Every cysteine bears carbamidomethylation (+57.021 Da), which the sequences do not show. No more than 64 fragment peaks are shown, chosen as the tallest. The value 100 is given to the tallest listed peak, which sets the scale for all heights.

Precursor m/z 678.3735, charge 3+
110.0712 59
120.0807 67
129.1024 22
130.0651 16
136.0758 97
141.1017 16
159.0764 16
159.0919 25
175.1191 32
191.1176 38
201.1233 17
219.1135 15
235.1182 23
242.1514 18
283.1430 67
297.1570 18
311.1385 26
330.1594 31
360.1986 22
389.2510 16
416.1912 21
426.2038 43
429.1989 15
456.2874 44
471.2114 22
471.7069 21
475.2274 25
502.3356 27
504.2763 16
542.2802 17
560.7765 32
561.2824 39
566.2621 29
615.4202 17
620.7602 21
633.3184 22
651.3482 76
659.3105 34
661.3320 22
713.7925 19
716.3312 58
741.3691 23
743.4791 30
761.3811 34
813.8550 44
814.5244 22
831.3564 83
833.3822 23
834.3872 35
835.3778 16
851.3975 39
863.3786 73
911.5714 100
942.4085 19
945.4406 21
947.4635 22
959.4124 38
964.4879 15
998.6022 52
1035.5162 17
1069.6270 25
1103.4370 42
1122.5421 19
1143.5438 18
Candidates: {"QHQLTQDLASPAQILTLR": "99%"}
Mods: none
Precursor mass error: -3.9 ppm
Share of listed intensity explained: 30%
Bonds covered: 10 of 17
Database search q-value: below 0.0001
Fragment ions:
- 911.5714: y8
- 110.0712: imm. H
- 998.6022: y9
- 456.2874: y8++
- 426.2038: b7++
- 851.3975: b7
- 175.1191: y1
- 743.4791: y6
- 502.3356: y4
- 1069.6270: y10
- 833.3822: b7-H2O
- 947.4635: b8-NH3
- 814.5244: y7
- 1122.5421: b10
- 297.1570: PAQ internal
- 615.4202: y5
- 1035.5162: b9
- 389.2510: y3
- 964.4879: b8
Looks chimeric with: AFNTLSAWALQNGPSDANR (3+, m/z 678.33): b2 219.1135, y3 360.1986, y4 475.2274, y6 659.3105, y7 716.3312

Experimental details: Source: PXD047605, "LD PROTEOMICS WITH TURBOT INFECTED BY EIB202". The sample was sourced from Scophthalmus maximus. Sample details: material: liver lipid droplets; time: 48 hours post-injection; treatment: PBS injection (control). The protease here was trypsin. Instrument: Q Exactive HF; fragmentation: HCD.